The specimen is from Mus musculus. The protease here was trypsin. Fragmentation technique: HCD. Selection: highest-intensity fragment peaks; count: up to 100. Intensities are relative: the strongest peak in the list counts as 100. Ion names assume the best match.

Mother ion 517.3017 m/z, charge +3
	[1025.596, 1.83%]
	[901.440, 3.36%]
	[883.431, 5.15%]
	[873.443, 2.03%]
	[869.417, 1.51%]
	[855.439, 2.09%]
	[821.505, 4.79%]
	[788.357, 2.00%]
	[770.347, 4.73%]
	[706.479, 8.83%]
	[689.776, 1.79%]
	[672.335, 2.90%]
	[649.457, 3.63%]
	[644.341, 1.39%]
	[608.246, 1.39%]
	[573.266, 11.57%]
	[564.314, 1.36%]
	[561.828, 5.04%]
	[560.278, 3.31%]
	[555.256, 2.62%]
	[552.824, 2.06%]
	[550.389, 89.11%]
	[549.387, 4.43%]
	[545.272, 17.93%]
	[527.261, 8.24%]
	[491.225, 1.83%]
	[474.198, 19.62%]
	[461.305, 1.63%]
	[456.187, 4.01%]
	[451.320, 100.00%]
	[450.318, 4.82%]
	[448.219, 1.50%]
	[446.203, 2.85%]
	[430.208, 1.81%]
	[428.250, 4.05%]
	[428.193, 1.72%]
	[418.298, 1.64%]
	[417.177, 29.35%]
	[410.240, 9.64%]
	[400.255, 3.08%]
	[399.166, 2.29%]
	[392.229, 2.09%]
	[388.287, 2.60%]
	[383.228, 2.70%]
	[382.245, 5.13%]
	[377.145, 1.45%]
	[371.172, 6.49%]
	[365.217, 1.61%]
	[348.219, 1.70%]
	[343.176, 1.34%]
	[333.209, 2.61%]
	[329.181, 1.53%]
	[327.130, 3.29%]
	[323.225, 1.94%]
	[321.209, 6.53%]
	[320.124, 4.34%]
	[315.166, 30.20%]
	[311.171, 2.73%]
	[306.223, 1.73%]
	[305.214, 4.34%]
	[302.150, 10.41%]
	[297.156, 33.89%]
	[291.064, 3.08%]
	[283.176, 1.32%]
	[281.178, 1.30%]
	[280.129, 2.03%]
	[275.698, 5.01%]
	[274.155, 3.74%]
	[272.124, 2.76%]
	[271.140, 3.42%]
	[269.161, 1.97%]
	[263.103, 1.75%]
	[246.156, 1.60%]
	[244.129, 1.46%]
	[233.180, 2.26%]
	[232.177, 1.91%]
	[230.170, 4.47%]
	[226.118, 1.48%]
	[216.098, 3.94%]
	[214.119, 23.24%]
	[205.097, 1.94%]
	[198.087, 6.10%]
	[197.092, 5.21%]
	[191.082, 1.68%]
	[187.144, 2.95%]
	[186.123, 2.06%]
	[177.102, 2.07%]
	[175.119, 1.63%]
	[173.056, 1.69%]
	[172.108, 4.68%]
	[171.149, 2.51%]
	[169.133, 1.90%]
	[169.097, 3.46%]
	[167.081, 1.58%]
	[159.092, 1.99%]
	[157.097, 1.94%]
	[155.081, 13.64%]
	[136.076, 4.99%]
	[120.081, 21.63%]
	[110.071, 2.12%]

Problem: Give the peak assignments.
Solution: 451.320 y1+ +K[TMTpro] | 550.389 y2+ +V | 275.698 y2++ | 649.457 y3+ +V | 706.479 y4+ +G | 821.505 y5+ +D | 1025.596 y7+ +GF | 561.828 y8++ +P | 214.119 b2+ +VN | 315.166 b3+ +T | 428.250 b4+ +I | 901.440 b9+ | 552.824 y8-H2O++ | 197.092 b2-NH3+ | 297.156 b3-H2O+ | 410.240 b4-H2O+ | 564.314 b6-H2O+ | 883.431 b9-H2O+ | 186.123 a2+ | 400.255 a4+ | 873.443 a9+ | 155.081 internal-PG | 157.097 internal-GV | 173.056 internal-DG | 177.102 internal-GF-CO | 198.087 internal-NT-H2O | 205.097 internal-GF | 216.098 internal-NT | 263.103 internal-FD | 272.124 internal-DGV | 302.150 internal-PGF | 311.171 internal-NTI-H2O | 320.124 internal-GFD | 329.181 internal-NTI | 377.145 internal-GFDG | 417.177 internal-PGFD | 474.198 internal-PGFDG | 573.266 internal-PGFDGV | 120.081 imm(F) | 305.214 cleaved tag

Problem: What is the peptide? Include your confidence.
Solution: VNTIPGFDGVVK[TMTpro] [secure]

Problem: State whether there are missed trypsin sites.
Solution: The peptide contains none.